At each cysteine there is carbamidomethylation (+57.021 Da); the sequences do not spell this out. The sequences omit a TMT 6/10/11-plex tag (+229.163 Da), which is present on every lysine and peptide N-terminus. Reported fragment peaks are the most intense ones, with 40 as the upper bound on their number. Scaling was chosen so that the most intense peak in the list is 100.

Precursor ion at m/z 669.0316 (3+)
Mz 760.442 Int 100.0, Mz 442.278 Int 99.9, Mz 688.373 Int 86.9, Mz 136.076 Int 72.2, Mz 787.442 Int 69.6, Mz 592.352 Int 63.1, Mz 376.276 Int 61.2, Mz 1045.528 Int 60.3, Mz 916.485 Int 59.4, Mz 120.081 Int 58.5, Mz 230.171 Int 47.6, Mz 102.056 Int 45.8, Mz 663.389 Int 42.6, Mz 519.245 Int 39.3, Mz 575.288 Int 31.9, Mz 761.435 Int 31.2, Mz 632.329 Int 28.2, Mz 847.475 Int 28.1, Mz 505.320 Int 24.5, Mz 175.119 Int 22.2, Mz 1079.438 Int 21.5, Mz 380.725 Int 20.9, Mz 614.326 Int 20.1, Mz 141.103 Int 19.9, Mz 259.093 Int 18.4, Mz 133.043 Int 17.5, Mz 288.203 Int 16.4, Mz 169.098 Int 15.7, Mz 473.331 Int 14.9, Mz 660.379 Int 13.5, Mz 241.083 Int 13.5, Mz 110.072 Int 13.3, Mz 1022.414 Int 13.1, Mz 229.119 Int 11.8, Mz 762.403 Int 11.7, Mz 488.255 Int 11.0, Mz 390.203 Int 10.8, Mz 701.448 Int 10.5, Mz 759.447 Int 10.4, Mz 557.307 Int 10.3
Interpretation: EESLVEELSPASEK (prob. 99%)
Elemental formula: C81[13C]8H147N17[15N]2O32
Calculated monoisotopic mass: 2004.0669 Da
Matched intensity: 63%
Cleavages seen: 12 of 13
Protein: Bcl-2-like protein 13 (BCL2L13, Q9BXK5)
Protein positions: 418-431
Species: Homo sapiens
Precursor neutral mass: 2004.073 Da
Residues whose order the peaks leave open: E1-E2
Fragment matches: 102.056 immonium E, 141.103 PA-28 internal, 169.098 PA internal, 229.119 VE internal, 230.171 cleaved tag, 241.083 EE-18 internal, 259.093 EE internal, 376.276 y1, 380.725 y5^2+, 488.255 b2, 505.320 y2, 575.288 b3, 592.352 y3, 660.379 a4, 663.389 y4, 688.373 b4, 759.447 a5, 760.442 y5, 787.442 b5, 847.475 y6, 916.485 b6, 1045.528 b7
Probable co-eluting peptide: CELCDDGYFGDPLGR (3+), giving 175.119 y1, 442.278 y4, 519.245 b2, 557.307 y5, 614.326 y6, 632.329 b3, 1022.414 b6, 1079.438 b7

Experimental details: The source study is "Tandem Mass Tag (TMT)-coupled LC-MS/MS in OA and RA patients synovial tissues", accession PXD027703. Biological source: Homo sapiens. Sample details: run type: fraction series; material: synovial tissue; mixed groups: rheumatoid arthritis pools and osteoarthritis pools; extract: high pH reversed-phase peptide fraction. Proteins were proteolysed with trypsin. Acquisition: HCD on Q Exactive.